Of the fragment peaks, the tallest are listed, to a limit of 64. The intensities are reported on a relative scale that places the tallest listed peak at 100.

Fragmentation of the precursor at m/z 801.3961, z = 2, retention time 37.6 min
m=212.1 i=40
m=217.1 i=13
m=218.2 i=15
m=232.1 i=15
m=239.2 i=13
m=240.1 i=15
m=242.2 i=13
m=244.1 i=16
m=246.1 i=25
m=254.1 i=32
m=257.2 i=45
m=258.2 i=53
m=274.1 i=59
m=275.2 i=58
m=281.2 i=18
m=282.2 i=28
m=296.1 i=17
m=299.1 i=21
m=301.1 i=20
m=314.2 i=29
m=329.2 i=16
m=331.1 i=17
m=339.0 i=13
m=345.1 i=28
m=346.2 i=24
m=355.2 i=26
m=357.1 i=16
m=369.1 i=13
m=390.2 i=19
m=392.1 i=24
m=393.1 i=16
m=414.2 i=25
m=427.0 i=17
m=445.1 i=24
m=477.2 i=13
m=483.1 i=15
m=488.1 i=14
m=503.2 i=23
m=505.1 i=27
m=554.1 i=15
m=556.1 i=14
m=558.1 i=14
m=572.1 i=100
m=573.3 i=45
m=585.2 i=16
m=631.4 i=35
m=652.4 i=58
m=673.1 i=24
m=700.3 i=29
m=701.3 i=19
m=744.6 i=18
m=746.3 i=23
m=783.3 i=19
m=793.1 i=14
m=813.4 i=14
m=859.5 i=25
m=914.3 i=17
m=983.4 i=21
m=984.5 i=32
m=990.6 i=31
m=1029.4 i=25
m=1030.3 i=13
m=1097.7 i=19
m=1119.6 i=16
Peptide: SPNPSEMLDKLDQK (99%)
Formula: C67H112N18O25S | Theoretical neutral mass: 1600.7767 Da | Matched intensity: 26% | Bonds covered: 8 of 13 | Protein's organism: Bacillus subtilis | Precursor neutral mass: 1600.778 Da
Peak labels:
m=212.1 i=40 <n/a>
m=217.1 i=13 <n/a>
m=218.2 i=15 <n/a>
m=232.1 i=15 <n/a>
m=239.2 i=13 <n/a>
m=240.1 i=15 <n/a>
m=242.2 i=13 <n/a>
m=244.1 i=16 <n/a>
m=246.1 i=25 <n/a>
m=254.1 i=32 <n/a>
m=257.2 i=45 <y2-18>
m=258.2 i=53 <y2-17>
m=274.1 i=59 <n/a>
m=275.2 i=58 <n/a>
m=281.2 i=18 <b3-18>
m=282.2 i=28 <b3-17>
m=296.1 i=17 <n/a>
m=299.1 i=21 <b3>
m=301.1 i=20 <n/a>
m=314.2 i=29 <n/a>
m=329.2 i=16 <n/a>
m=331.1 i=17 <n/a>
m=339.0 i=13 <n/a>
m=345.1 i=28 <n/a>
m=346.2 i=24 <n/a>
m=355.2 i=26 <n/a>
m=357.1 i=16 <n/a>
m=369.1 i=13 <n/a>
m=390.2 i=19 <y3>
m=392.1 i=24 <n/a>
m=393.1 i=16 <n/a>
m=414.2 i=25 <n/a>
m=427.0 i=17 <n/a>
m=445.1 i=24 <n/a>
m=477.2 i=13 <n/a>
m=483.1 i=15 <b5>
m=488.1 i=14 <n/a>
m=503.2 i=23 <y4>
m=505.1 i=27 <n/a>
m=554.1 i=15 <n/a>
m=556.1 i=14 <n/a>
m=558.1 i=14 <n/a>
m=572.1 i=100 <n/a>
m=573.3 i=45 <n/a>
m=585.2 i=16 <n/a>
m=631.4 i=35 <y5>
m=652.4 i=58 <y11^2>
m=673.1 i=24 <n/a>
m=700.3 i=29 <n/a>
m=701.3 i=19 <n/a>
m=744.6 i=18 <n/a>
m=746.3 i=23 <y6>
m=783.3 i=19 <n/a>
m=793.1 i=14 <n/a>
m=813.4 i=14 <n/a>
m=859.5 i=25 <y7>
m=914.3 i=17 <n/a>
m=983.4 i=21 <n/a>
m=984.5 i=32 <n/a>
m=990.6 i=31 <y8>
m=1029.4 i=25 <n/a>
m=1030.3 i=13 <n/a>
m=1097.7 i=19 <n/a>
m=1119.6 i=16 <y9>

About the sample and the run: The biological material was derived from Bacillus subtilis subsp. subtilis NCIB 3610 = ATCC 6051 = DSM 10. Sample conditions: strain: NCIB 3610; material: pellicle biofilm cells; time: 28 h. Cleavage enzyme: trypsin. Ion dissociation was performed by HCD. Fragment m/z values are accurate only to about 0.5.